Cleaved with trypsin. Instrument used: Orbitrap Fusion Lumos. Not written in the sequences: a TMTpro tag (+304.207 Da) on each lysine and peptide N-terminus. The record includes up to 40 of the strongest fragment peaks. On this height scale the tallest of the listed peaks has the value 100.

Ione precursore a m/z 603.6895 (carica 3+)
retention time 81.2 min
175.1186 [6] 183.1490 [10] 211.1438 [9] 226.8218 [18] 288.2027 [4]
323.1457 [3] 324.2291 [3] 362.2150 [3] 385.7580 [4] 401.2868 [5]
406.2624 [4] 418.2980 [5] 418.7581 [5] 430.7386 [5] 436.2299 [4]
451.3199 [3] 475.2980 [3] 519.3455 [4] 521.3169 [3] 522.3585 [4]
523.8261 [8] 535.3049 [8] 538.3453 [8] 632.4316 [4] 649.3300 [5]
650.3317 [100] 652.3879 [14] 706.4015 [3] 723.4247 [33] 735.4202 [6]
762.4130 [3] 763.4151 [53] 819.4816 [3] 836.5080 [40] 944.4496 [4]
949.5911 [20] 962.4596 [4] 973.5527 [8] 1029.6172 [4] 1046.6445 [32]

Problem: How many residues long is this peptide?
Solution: 13 residues.

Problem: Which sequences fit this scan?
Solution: {"TEDIPLLANHLLR": "high"}

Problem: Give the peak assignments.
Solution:
- y(1)+, 175.1186
- internal-IP-CO, 183.1490
- internal-IP, 211.1438
- y(2)+, 288.2027
- internal-ANH, 323.1457
- internal-IPL, 324.2291
- y(6)++, 362.2150
- y(3)+, 401.2868
- b(1)+, 406.2624
- y(7)++, 418.7581
- internal-LANH, 436.2299
- y(8)++, 475.2980
- y(4)-NH3+, 521.3169
- y(9)++, 523.8261
- b(2)+, 535.3049
- y(4)+, 538.3453
- b(3)+, 650.3317
- y(5)+, 652.3879
- y(6)-NH3+, 706.4015
- y(6)+, 723.4247
- a(4)+, 735.4202
- b(4)+, 763.4151
- y(7)-NH3+, 819.4816
- y(7)+, 836.5080
- y(8)+, 949.5911
- b(6)+, 973.5527
- y(9)-NH3+, 1029.6172
- y(9)+, 1046.6445

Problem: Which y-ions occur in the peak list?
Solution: y1, y2, y3, y4, y5, y6, y7, y8 and y9.

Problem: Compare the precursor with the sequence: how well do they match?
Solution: Error in ppm: -0.8 (calculated m/z 603.6900).

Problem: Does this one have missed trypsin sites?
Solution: Missed cleavages: none.

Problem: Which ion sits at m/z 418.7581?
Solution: The annotation at m/z 418.7581 is y(7)++, which stands for the last 7 residues (LANHLLR), charge 2+.